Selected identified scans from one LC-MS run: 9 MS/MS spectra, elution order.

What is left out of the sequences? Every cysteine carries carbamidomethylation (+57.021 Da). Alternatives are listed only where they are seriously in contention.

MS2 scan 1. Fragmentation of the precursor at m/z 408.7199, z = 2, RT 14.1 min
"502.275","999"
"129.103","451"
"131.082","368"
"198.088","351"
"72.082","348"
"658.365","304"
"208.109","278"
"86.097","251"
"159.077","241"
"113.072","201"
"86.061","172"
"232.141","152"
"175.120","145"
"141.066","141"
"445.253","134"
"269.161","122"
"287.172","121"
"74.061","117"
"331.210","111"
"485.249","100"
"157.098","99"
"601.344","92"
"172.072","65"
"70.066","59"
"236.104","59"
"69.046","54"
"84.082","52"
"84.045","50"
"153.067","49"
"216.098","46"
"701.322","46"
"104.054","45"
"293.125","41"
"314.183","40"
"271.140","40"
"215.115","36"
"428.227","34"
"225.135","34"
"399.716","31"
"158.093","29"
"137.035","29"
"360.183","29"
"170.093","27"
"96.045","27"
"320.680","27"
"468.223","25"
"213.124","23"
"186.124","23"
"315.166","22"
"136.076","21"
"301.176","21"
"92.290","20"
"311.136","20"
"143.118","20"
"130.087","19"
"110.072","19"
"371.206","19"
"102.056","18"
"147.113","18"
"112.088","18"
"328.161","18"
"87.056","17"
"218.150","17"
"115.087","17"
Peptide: GTGVGNVGR (confidence 99%)
Modifications: none | Monoisotopic mass: 815.4250 Da | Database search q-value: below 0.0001
Ion assignments:
"502.275","999" [y5]
"129.103","451" [int(GV-CO)]
"131.082","368" [a2]
"198.088","351" [b3-H2O]
"72.082","348" [immonium V]
"658.365","304" [y7]
"208.109","278" [unassigned]
"86.097","251" [unassigned]
"159.077","241" [b2]
"113.072","201" [unassigned]
"86.061","172" [unassigned]
"232.141","152" [y2]
"175.120","145" [y1]
"141.066","141" [b2-H2O]
"445.253","134" [y4]
"269.161","122" [unassigned]
"287.172","121" [a4]
"74.061","117" [immonium T]
"331.210","111" [y3]
"485.249","100" [y5-NH3]
"157.098","99" [int(GV)]
"601.344","92" [y6]
"172.072","65" [int(GN)]
"70.066","59" [unassigned]
"236.104","59" [unassigned]
"69.046","54" [unassigned]
"84.082","52" [unassigned]
"84.045","50" [unassigned]
"153.067","49" [unassigned]
"216.098","46" [b3]
"701.322","46" [unassigned]
"104.054","45" [unassigned]
"293.125","41" [unassigned]
"314.183","40" [y3-NH3]
"271.140","40" [int(VGN)]
"215.115","36" [y2-NH3]
"428.227","34" [y4-NH3]
"225.135","34" [unassigned]
"399.716","31" [p-H2O(2+)]
"158.093","29" [y1-NH3]
"137.035","29" [unassigned]
"360.183","29" [unassigned]
"170.093","27" [unassigned]
"96.045","27" [unassigned]
"320.680","27" [unassigned]
"468.223","25" [b6-H2O]
"213.124","23" [unassigned]
"186.124","23" [unassigned]
"315.166","22" [b4]
"136.076","21" [unassigned]
"301.176","21" [y6(2+)]
"92.290","20" [unassigned]
"311.136","20" [unassigned]
"143.118","20" [unassigned]
"130.087","19" [unassigned]
"110.072","19" [unassigned]
"371.206","19" [y8-H2O(2+)]
"102.056","18" [unassigned]
"147.113","18" [unassigned]
"112.088","18" [immonium R-NH3]
"328.161","18" [int(GVGN)]
"87.056","17" [immonium N]
"218.150","17" [unassigned]
"115.087","17" [unassigned]

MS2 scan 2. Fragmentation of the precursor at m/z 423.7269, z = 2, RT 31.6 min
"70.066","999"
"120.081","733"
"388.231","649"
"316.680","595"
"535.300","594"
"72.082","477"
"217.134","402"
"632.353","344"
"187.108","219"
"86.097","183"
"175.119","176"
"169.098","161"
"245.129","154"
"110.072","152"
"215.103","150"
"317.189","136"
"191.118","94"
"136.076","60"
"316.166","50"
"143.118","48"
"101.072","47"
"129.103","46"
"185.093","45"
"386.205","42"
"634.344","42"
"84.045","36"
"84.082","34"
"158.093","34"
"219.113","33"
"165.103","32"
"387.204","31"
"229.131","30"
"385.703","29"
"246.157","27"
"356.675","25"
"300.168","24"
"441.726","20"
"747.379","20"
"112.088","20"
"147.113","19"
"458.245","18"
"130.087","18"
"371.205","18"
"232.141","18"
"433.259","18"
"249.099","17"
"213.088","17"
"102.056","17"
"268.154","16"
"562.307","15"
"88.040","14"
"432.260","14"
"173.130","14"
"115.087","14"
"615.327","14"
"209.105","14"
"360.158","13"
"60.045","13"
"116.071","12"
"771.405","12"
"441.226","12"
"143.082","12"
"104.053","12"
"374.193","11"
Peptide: VDPFAAAR (confidence 99%)
Modifications: none | Monoisotopic mass: 845.4396 Da | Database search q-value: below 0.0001
Ion assignments:
"70.066","999" [immonium P]
"120.081","733" [immonium F]
"388.231","649" [y4]
"316.680","595" [y6(2+)]
"535.300","594" [y5]
"72.082","477" [immonium V]
"217.134","402" [int(PF-CO)]
"632.353","344" [y6]
"187.108","219" [a2]
"86.097","183" [unassigned]
"175.119","176" [y1]
"169.098","161" [unassigned]
"245.129","154" [int(PF)]
"110.072","152" [unassigned]
"215.103","150" [b2]
"317.189","136" [unassigned]
"191.118","94" [int(FA-CO)]
"136.076","60" [unassigned]
"316.166","50" [int(PFA)]
"143.118","48" [unassigned]
"101.072","47" [unassigned]
"129.103","46" [unassigned]
"185.093","45" [int(DP-CO)]
"386.205","42" [unassigned]
"634.344","42" [unassigned]
"84.045","36" [unassigned]
"84.082","34" [unassigned]
"158.093","34" [y1-NH3]
"219.113","33" [int(FA)]
"165.103","32" [unassigned]
"387.204","31" [int(PFAA)]
"229.131","30" [y2-NH3]
"385.703","29" [unassigned]
"246.157","27" [y2]
"356.675","25" [unassigned]
"300.168","24" [y3-NH3]
"441.726","20" [unassigned]
"747.379","20" [y7]
"112.088","20" [immonium R-NH3]
"147.113","19" [unassigned]
"458.245","18" [unassigned]
"130.087","18" [unassigned]
"371.205","18" [y4-NH3]
"232.141","18" [unassigned]
"433.259","18" [unassigned]
"249.099","17" [unassigned]
"213.088","17" [int(DP)]
"102.056","17" [unassigned]
"268.154","16" [y5(2+)]
"562.307","15" [unassigned]
"88.040","14" [immonium D]
"432.260","14" [unassigned]
"173.130","14" [unassigned]
"115.087","14" [int(AA-CO)]
"615.327","14" [y6-NH3]
"209.105","14" [unassigned]
"360.158","13" [int(DPF)]
"60.045","13" [unassigned]
"116.071","12" [unassigned]
"771.405","12" [unassigned]
"441.226","12" [unassigned]
"143.082","12" [int(AA)]
"104.053","12" [unassigned]
"374.193","11" [y7(2+)]

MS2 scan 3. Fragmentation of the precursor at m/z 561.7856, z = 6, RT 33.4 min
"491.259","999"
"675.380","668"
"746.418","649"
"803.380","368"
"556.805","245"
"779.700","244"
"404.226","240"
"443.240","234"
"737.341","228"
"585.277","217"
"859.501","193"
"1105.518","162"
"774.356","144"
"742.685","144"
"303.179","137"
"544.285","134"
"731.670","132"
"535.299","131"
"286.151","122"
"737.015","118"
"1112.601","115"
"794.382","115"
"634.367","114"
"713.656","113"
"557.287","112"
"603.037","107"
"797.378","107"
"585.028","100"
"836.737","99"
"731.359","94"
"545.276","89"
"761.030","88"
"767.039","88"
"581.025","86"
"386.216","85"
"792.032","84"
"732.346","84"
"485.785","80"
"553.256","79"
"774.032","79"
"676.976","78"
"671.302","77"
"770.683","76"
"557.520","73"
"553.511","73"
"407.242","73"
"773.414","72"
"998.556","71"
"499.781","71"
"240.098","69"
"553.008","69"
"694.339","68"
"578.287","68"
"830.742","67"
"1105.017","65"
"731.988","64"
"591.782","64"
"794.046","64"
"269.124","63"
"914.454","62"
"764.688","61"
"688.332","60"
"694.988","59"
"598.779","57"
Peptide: VVAHQVHNINPHDKDNCTEQAVIAIASTQR (confidence 99%)
Modifications: only the fixed ones | Monoisotopic mass: 3364.6695 Da | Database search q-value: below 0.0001
Ion assignments:
"491.259","999" [y4]
"675.380","668" [y6]
"746.418","649" [y7]
"803.380","368" [b21(3+)]
"556.805","245" [b10(2+)]
"779.700","244" [b20(3+)]
"404.226","240" [y3]
"443.240","234" [b8(2+)]
"737.341","228" [unassigned]
"585.277","217" [unassigned]
"859.501","193" [y8]
"1105.518","162" [b19(2+) isotope]
"774.356","144" [unassigned]
"742.685","144" [unassigned]
"303.179","137" [y2]
"544.285","134" [y5-H2O]
"731.670","132" [unassigned]
"535.299","131" [b5]
"286.151","122" [y2-NH3]
"737.015","118" [b19(3+)]
"1112.601","115" [b10]
"794.382","115" [unassigned]
"634.367","114" [b6]
"713.656","113" [unassigned]
"557.287","112" [unassigned]
"603.037","107" [unassigned]
"797.378","107" [unassigned]
"585.028","100" [unassigned]
"836.737","99" [unassigned]
"731.359","94" [unassigned]
"545.276","89" [y29(6+)]
"761.030","88" [unassigned]
"767.039","88" [unassigned]
"581.025","86" [unassigned]
"386.216","85" [b7(2+)]
"792.032","84" [unassigned]
"732.346","84" [unassigned]
"485.785","80" [unassigned]
"553.256","79" [unassigned]
"774.032","79" [unassigned]
"676.976","78" [unassigned]
"671.302","77" [unassigned]
"770.683","76" [unassigned]
"557.520","73" [unassigned]
"553.511","73" [unassigned]
"407.242","73" [b4]
"773.414","72" [unassigned]
"998.556","71" [b9]
"499.781","71" [b9(2+)]
"240.098","69" [unassigned]
"553.008","69" [unassigned]
"694.339","68" [unassigned]
"578.287","68" [unassigned]
"830.742","67" [unassigned]
"1105.017","65" [b19(2+)]
"731.988","64" [unassigned]
"591.782","64" [unassigned]
"794.046","64" [unassigned]
"269.124","63" [unassigned]
"914.454","62" [unassigned]
"764.688","61" [unassigned]
"688.332","60" [unassigned]
"694.988","59" [unassigned]
"598.779","57" [unassigned]

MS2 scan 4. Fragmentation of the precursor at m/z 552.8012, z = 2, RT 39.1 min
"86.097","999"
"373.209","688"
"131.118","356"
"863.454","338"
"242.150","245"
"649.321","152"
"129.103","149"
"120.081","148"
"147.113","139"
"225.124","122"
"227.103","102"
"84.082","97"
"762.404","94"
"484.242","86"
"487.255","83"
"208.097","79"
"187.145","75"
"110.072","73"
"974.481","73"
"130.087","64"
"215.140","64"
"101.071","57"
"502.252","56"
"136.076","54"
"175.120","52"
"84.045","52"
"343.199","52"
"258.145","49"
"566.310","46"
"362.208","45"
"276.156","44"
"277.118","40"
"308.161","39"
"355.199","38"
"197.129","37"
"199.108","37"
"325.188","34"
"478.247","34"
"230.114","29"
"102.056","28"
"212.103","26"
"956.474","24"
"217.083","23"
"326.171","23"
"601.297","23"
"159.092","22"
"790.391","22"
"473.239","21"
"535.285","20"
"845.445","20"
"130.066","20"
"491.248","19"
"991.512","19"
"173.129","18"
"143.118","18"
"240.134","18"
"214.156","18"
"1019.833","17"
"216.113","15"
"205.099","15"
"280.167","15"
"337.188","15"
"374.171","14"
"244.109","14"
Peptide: LQTLFEPEK (confidence 99%)
Modifications: none | Monoisotopic mass: 1103.5863 Da | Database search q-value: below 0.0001
Ion assignments:
"86.097","999" [immonium L/I]
"373.209","688" [y3]
"131.118","356" [unassigned]
"863.454","338" [y7]
"242.150","245" [b2]
"649.321","152" [y5]
"129.103","149" [y1-H2O]
"120.081","148" [immonium F]
"147.113","139" [y1]
"225.124","122" [b2-NH3]
"227.103","102" [int(EP)]
"84.082","97" [immonium K-NH3]
"762.404","94" [y6]
"484.242","86" [y4-H2O]
"487.255","83" [y8-H2O(2+)]
"208.097","79" [unassigned]
"187.145","75" [int(TL-CO)]
"110.072","73" [unassigned]
"974.481","73" [y8-NH3]
"130.087","64" [y1-NH3]
"215.140","64" [int(TL)]
"101.071","57" [immonium Q]
"502.252","56" [y4]
"136.076","54" [unassigned]
"175.120","52" [unassigned]
"84.045","52" [immonium E-H2O]
"343.199","52" [b3]
"258.145","49" [y2-H2O]
"566.310","46" [unassigned]
"362.208","45" [int(TLF)]
"276.156","44" [y2]
"277.118","40" [int(FE)]
"308.161","39" [unassigned]
"355.199","38" [y3-H2O]
"197.129","37" [int(TL-H2O)]
"199.108","37" [int(EP-CO)]
"325.188","34" [b3-H2O]
"478.247","34" [unassigned]
"230.114","29" [int(QT)]
"102.056","28" [immonium E]
"212.103","26" [int(QT-H2O)]
"956.474","24" [unassigned]
"217.083","23" [unassigned]
"326.171","23" [b3-NH3]
"601.297","23" [unassigned]
"159.092","22" [unassigned]
"790.391","22" [unassigned]
"473.239","21" [unassigned]
"535.285","20" [unassigned]
"845.445","20" [y7-H2O]
"130.066","20" [unassigned]
"491.248","19" [int(TLFE)]
"991.512","19" [y8]
"173.129","18" [unassigned]
"143.118","18" [unassigned]
"240.134","18" [unassigned]
"214.156","18" [a2]
"1019.833","17" [unassigned]
"216.113","15" [unassigned]
"205.099","15" [unassigned]
"280.167","15" [unassigned]
"337.188","15" [unassigned]
"374.171","14" [int(FEP)]
"244.109","14" [unassigned]

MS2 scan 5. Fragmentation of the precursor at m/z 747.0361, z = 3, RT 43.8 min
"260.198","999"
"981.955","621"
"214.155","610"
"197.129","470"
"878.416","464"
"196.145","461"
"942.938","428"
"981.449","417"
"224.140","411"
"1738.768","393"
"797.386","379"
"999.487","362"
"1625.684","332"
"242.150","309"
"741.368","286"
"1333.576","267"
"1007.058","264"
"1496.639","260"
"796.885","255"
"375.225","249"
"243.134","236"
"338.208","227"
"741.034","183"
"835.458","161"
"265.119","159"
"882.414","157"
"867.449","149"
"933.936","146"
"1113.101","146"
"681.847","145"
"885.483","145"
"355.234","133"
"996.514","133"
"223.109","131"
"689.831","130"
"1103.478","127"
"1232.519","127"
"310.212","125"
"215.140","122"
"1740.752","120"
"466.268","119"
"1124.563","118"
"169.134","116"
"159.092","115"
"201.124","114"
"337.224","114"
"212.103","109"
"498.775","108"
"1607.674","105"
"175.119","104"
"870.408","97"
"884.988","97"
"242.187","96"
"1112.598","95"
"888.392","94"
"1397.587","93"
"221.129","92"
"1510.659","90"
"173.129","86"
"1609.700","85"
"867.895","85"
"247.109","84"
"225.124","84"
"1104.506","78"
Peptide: QLIEYTENTMREENIDIK (confidence 90%)
Modifications: none | Monoisotopic mass: 2238.0838 Da | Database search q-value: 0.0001
Ion assignments:
"260.198","999" [y2]
"981.955","621" [b16-H2O(2+) isotope]
"214.155","610" [a2]
"197.129","470" [unassigned]
"878.416","464" [y14(2+)]
"196.145","461" [unassigned]
"942.938","428" [y15(2+)]
"981.449","417" [b16-H2O(2+)]
"224.140","411" [b2-H2O]
"1738.768","393" [unassigned]
"797.386","379" [y13(2+) isotope]
"999.487","362" [y16(2+)]
"1625.684","332" [unassigned]
"242.150","309" [b2]
"741.368","286" [p-NH3(3+)]
"1333.576","267" [unassigned]
"1007.058","264" [unassigned]
"1496.639","260" [unassigned]
"796.885","255" [y13(2+)]
"375.225","249" [y3]
"243.134","236" [int(IE)]
"338.208","227" [b3-NH3]
"741.034","183" [p-H2O(3+)]
"835.458","161" [unassigned]
"265.119","159" [int(YT)]
"882.414","157" [unassigned]
"867.449","149" [unassigned]
"933.936","146" [y15-H2O(2+)]
"1113.101","146" [unassigned]
"681.847","145" [unassigned]
"885.483","145" [unassigned]
"355.234","133" [b3]
"996.514","133" [unassigned]
"223.109","131" [unassigned]
"689.831","130" [unassigned]
"1103.478","127" [unassigned]
"1232.519","127" [unassigned]
"310.212","125" [unassigned]
"215.140","122" [int(IE-CO)]
"1740.752","120" [unassigned]
"466.268","119" [b4-H2O]
"1124.563","118" [unassigned]
"169.134","116" [unassigned]
"159.092","115" [unassigned]
"201.124","114" [unassigned]
"337.224","114" [b3-H2O]
"212.103","109" [unassigned]
"498.775","108" [unassigned]
"1607.674","105" [unassigned]
"175.119","104" [unassigned]
"870.408","97" [unassigned]
"884.988","97" [unassigned]
"242.187","96" [y2-H2O]
"1112.598","95" [unassigned]
"888.392","94" [unassigned]
"1397.587","93" [unassigned]
"221.129","92" [unassigned]
"1510.659","90" [unassigned]
"173.129","86" [unassigned]
"1609.700","85" [unassigned]
"867.895","85" [b14-NH3(2+)]
"247.109","84" [int(YT-H2O)]
"225.124","84" [b2-NH3]
"1104.506","78" [unassigned]

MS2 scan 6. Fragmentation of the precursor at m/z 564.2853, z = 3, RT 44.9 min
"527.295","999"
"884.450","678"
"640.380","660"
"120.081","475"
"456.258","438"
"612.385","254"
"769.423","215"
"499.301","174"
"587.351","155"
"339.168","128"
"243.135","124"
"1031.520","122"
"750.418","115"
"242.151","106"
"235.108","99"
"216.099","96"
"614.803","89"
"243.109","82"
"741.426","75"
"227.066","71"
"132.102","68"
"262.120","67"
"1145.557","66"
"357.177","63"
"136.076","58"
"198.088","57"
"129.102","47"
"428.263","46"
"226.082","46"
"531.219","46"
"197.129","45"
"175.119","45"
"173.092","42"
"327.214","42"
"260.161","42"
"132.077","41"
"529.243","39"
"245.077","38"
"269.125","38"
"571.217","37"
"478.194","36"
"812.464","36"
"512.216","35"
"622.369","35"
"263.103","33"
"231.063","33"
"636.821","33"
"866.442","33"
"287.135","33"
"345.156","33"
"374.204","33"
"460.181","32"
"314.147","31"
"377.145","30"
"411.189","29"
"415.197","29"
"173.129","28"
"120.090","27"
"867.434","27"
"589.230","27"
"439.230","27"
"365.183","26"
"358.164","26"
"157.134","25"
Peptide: RVAEALEDFNTANQL (confidence 99%)
Modifications: none | Monoisotopic mass: 1689.8322 Da | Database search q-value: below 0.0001
Ion assignments:
"527.295","999" [b5]
"884.450","678" [b8]
"640.380","660" [b6]
"120.081","475" [immonium F]
"456.258","438" [b4]
"612.385","254" [a6]
"769.423","215" [b7]
"499.301","174" [a5]
"587.351","155" [unassigned]
"339.168","128" [unassigned]
"243.135","124" [y2-NH3]
"1031.520","122" [b9]
"750.418","115" [unassigned]
"242.151","106" [y2-H2O]
"235.108","99" [int(DF-CO)]
"216.099","96" [int(NT)]
"614.803","89" [b11-H2O(2+)]
"243.109","82" [int(NQ)]
"741.426","75" [a7]
"227.066","71" [int(ED-H2O)]
"132.102","68" [y1]
"262.120","67" [int(FN)]
"1145.557","66" [b10]
"357.177","63" [y3-NH3]
"136.076","58" [unassigned]
"198.088","57" [int(NT-H2O)]
"129.102","47" [unassigned]
"428.263","46" [a4]
"226.082","46" [unassigned]
"531.219","46" [unassigned]
"197.129","45" [unassigned]
"175.119","45" [unassigned]
"173.092","42" [int(TA)]
"327.214","42" [b3]
"260.161","42" [y2]
"132.077","41" [unassigned]
"529.243","39" [unassigned]
"245.077","38" [int(ED)]
"269.125","38" [int(NTA-H2O)]
"571.217","37" [unassigned]
"478.194","36" [int(DFNT)]
"812.464","36" [unassigned]
"512.216","35" [unassigned]
"622.369","35" [b6-H2O]
"263.103","33" [int(DF)]
"231.063","33" [unassigned]
"636.821","33" [unassigned]
"866.442","33" [b8-H2O]
"287.135","33" [int(NTA)]
"345.156","33" [unassigned]
"374.204","33" [y3]
"460.181","32" [unassigned]
"314.147","31" [int(ANQ)]
"377.145","30" [int(DFN)]
"411.189","29" [unassigned]
"415.197","29" [int(TANQ)]
"173.129","28" [unassigned]
"120.090","27" [unassigned]
"867.434","27" [unassigned]
"589.230","27" [unassigned]
"439.230","27" [b4-NH3]
"365.183","26" [unassigned]
"358.164","26" [int(LED)]
"157.134","25" [unassigned]

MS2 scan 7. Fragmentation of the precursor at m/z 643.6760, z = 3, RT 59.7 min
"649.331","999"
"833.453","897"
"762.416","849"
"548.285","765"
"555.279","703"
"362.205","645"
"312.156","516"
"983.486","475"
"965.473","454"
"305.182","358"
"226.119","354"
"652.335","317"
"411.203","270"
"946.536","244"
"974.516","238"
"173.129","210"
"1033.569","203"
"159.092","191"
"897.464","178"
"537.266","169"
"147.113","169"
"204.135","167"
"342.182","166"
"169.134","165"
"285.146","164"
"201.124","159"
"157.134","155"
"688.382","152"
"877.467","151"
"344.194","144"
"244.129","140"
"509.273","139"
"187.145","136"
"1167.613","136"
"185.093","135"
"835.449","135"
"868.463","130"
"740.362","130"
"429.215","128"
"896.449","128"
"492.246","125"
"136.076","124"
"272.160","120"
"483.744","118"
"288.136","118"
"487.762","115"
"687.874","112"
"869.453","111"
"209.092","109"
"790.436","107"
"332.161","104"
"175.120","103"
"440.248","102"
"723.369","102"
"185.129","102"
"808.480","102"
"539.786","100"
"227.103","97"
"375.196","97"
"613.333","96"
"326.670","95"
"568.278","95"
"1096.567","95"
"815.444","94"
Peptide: DKPVDPPFSLALTWGTGK (confidence 99%)
Modifications: none | Monoisotopic mass: 1928.0044 Da | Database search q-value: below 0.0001
Ion assignments:
"649.331","999" [y6]
"833.453","897" [y8]
"762.416","849" [y7]
"548.285","765" [y5]
"555.279","703" [b5]
"362.205","645" [y4]
"312.156","516" [int(PVD)]
"983.486","475" [b9]
"965.473","454" [b9-H2O]
"305.182","358" [y3]
"226.119","354" [b2-H2O]
"652.335","317" [b6]
"411.203","270" [unassigned]
"946.536","244" [y9]
"974.516","238" [unassigned]
"173.129","210" [int(SL-CO)]
"1033.569","203" [y10]
"159.092","191" [immonium W]
"897.464","178" [unassigned]
"537.266","169" [b5-H2O]
"147.113","169" [y1]
"204.135","167" [y2]
"342.182","166" [int(PPF)]
"169.134","165" [unassigned]
"285.146","164" [unassigned]
"201.124","159" [int(SL)]
"157.134","155" [int(LA-CO)]
"688.382","152" [y13(2+) isotope]
"877.467","151" [unassigned]
"344.194","144" [y4-H2O]
"244.129","140" [b2]
"509.273","139" [unassigned]
"187.145","136" [unassigned]
"1167.613","136" [b11]
"185.093","135" [unassigned]
"835.449","135" [unassigned]
"868.463","130" [a8]
"740.362","130" [unassigned]
"429.215","128" [int(PPFS)]
"896.449","128" [b8]
"492.246","125" [b9(2+)]
"136.076","124" [unassigned]
"272.160","120" [int(SLA)]
"483.744","118" [unassigned]
"288.136","118" [int(TW)]
"487.762","115" [unassigned]
"687.874","112" [y13(2+)]
"869.453","111" [unassigned]
"209.092","109" [unassigned]
"790.436","107" [unassigned]
"332.161","104" [int(PFS)]
"175.120","103" [unassigned]
"440.248","102" [b4]
"723.369","102" [unassigned]
"185.129","102" [int(LA)]
"808.480","102" [unassigned]
"539.786","100" [b10-H2O(2+)]
"227.103","97" [b2-NH3]
"375.196","97" [b7(2+)]
"613.333","96" [int(PPFSLA)]
"326.670","95" [b6(2+)]
"568.278","95" [unassigned]
"1096.567","95" [b10]
"815.444","94" [y8-H2O]

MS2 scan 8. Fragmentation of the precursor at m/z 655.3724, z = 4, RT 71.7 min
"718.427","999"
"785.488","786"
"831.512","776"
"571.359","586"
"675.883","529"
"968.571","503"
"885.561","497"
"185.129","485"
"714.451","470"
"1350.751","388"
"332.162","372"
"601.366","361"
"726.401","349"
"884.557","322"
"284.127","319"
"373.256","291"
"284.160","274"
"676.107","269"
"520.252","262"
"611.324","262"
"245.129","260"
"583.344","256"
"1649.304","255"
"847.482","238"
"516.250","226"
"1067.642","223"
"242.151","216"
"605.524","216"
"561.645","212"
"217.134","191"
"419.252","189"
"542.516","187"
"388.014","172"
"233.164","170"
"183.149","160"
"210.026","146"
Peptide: AILPFSPSILQTPADVHIFPVSIR (confidence 90%)
Modifications: none | Monoisotopic mass: 2617.4632 Da | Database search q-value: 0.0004
Ion assignments:
"718.427","999" [y6]
"785.488","786" [unassigned]
"831.512","776" [y7]
"571.359","586" [y5]
"675.883","529" [y12(2+)]
"968.571","503" [y8]
"885.561","497" [unassigned]
"185.129","485" [b2]
"714.451","470" [unassigned]
"1350.751","388" [y12]
"332.162","372" [int(PFS)]
"601.366","361" [unassigned]
"726.401","349" [y13(2+)]
"884.557","322" [unassigned]
"284.127","319" [int(PAD)]
"373.256","291" [unassigned]
"284.160","274" [int(PVS)]
"676.107","269" [unassigned]
"520.252","262" [int(PADVH)]
"611.324","262" [unassigned]
"245.129","260" [unassigned]
"583.344","256" [unassigned]
"1649.304","255" [unassigned]
"847.482","238" [unassigned]
"516.250","226" [int(PFSPS)]
"1067.642","223" [y9]
"242.151","216" [unassigned]
"605.524","216" [unassigned]
"561.645","212" [unassigned]
"217.134","191" [unassigned]
"419.252","189" [unassigned]
"542.516","187" [unassigned]
"388.014","172" [unassigned]
"233.164","170" [unassigned]
"183.149","160" [unassigned]
"210.026","146" [unassigned]

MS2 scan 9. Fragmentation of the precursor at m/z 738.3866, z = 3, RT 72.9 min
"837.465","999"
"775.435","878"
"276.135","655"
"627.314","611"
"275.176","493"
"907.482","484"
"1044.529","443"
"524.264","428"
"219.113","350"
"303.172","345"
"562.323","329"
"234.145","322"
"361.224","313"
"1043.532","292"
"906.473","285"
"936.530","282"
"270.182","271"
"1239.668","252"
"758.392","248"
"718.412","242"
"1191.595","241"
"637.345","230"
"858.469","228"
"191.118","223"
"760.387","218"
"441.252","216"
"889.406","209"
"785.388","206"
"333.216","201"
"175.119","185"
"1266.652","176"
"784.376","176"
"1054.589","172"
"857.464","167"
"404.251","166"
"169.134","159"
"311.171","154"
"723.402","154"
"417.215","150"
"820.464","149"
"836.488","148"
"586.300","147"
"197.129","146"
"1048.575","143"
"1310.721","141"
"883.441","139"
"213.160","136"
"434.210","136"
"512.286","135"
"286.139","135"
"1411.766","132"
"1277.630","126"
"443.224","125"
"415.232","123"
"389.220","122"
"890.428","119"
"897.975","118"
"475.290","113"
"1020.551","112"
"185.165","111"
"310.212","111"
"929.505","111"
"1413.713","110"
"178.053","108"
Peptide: AFGIPVNTFSNEVVTLWYR (confidence 99%)
Modifications: none | Monoisotopic mass: 2212.1317 Da | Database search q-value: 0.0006
Ion assignments:
"837.465","999" [y6]
"775.435","878" [unassigned]
"276.135","655" [b3]
"627.314","611" [unassigned]
"275.176","493" [unassigned]
"907.482","484" [unassigned]
"1044.529","443" [unassigned]
"524.264","428" [y3]
"219.113","350" [b2]
"303.172","345" [unassigned]
"562.323","329" [unassigned]
"234.145","322" [unassigned]
"361.224","313" [a4]
"1043.532","292" [unassigned]
"906.473","285" [unassigned]
"936.530","282" [y7]
"270.182","271" [unassigned]
"1239.668","252" [unassigned]
"758.392","248" [unassigned]
"718.412","242" [unassigned]
"1191.595","241" [unassigned]
"637.345","230" [y4]
"858.469","228" [unassigned]
"191.118","223" [a2]
"760.387","218" [unassigned]
"441.252","216" [unassigned]
"889.406","209" [unassigned]
"785.388","206" [unassigned]
"333.216","201" [unassigned]
"175.119","185" [y1]
"1266.652","176" [y10]
"784.376","176" [unassigned]
"1054.589","172" [unassigned]
"857.464","167" [unassigned]
"404.251","166" [unassigned]
"169.134","159" [unassigned]
"311.171","154" [int(PVN)]
"723.402","154" [unassigned]
"417.215","150" [unassigned]
"820.464","149" [unassigned]
"836.488","148" [unassigned]
"586.300","147" [unassigned]
"197.129","146" [unassigned]
"1048.575","143" [unassigned]
"1310.721","141" [unassigned]
"883.441","139" [unassigned]
"213.160","136" [unassigned]
"434.210","136" [unassigned]
"512.286","135" [unassigned]
"286.139","135" [unassigned]
"1411.766","132" [unassigned]
"1277.630","126" [b12]
"443.224","125" [unassigned]
"415.232","123" [unassigned]
"389.220","122" [b4]
"890.428","119" [unassigned]
"897.975","118" [unassigned]
"475.290","113" [unassigned]
"1020.551","112" [unassigned]
"185.165","111" [unassigned]
"310.212","111" [int(IPV)]
"929.505","111" [unassigned]
"1413.713","110" [y11]
"178.053","108" [unassigned]
Looks chimeric with: VLGM[Oxidation]PPFVADFLMGGVSAAVSK (3+), giving b2 213.16, y2 234.15, b3 270.18, y3 333.22, y4 404.25, b4 417.22, y5 475.29, y6 562.32, y8 718.41, b7 758.39, y9 775.44, b8 857.46, y10 906.47, b10 1043.53

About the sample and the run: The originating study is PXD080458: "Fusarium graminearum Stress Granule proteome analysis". Organism(s): Fusarium graminearum. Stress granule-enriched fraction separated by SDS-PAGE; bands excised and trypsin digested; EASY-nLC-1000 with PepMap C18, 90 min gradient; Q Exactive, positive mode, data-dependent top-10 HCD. Recorded for this sample: extract: stress granule-enriched fraction. The peptides result from digestion with trypsin. These spectra were measured on Q Exactive.